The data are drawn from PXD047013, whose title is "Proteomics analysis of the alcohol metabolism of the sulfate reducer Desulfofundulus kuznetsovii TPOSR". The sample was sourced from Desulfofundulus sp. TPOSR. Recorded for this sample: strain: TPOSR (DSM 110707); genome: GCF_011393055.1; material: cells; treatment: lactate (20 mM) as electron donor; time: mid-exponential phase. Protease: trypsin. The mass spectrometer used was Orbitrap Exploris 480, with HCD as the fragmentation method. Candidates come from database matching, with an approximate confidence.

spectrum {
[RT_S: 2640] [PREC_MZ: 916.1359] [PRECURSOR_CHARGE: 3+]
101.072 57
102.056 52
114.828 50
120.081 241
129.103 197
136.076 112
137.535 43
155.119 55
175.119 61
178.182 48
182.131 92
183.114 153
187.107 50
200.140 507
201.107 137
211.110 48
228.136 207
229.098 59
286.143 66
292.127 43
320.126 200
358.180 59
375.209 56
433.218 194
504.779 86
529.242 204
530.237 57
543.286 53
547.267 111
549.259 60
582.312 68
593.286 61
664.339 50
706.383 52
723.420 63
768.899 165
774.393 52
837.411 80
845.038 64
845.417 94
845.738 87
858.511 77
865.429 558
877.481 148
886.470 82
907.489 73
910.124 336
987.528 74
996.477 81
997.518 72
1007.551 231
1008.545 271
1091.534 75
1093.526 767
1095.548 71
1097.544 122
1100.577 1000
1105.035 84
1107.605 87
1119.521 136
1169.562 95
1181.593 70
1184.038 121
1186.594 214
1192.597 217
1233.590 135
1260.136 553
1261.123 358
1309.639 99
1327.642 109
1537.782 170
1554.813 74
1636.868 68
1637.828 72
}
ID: QVFGDPEGLRAVGLDVPMPGELMYR
Chance of being right: 90%
PTMs: none | Chemical formula: C122H192N32O36S2 | Calculated mass: 2745.3618 Da | Precursor error: +8.7 ppm | Share of listed intensity explained: 60% | Backbone bonds with an ion: 10 of 24 | Precursor neutral mass: 2745.386 Da | Order not fixed by the main ion series: Q1-V2, G4-D5, P6-E7, G8-D15, P19-E21, L22-Y24
Interpreted peaks:
ion	m/z
y1	175.119
y4	582.312
y7	865.429
y7(2+)	433.218
y8	996.477
y9	1093.526
y9(2+)	547.267
y10	1192.597
y18(2+)	987.528
y20(2+)	1100.577
y22(2+)	1186.594
y23(2+)	1260.136
b2	228.136
b3	375.209
b15	1554.813
b2-NH3	211.110
b3-NH3	358.180
b5-H2O	529.242
b5-NH3	530.237
b15-NH3	1537.782
b15-H2O(2+)	768.899
b16-NH3	1636.868
a1	101.072
a2	200.140
precursor-H2O(3+)	910.124
internal-GLD	286.143
internal-FGD	320.126
imm. E	102.056
imm. F	120.081
imm. Y	136.076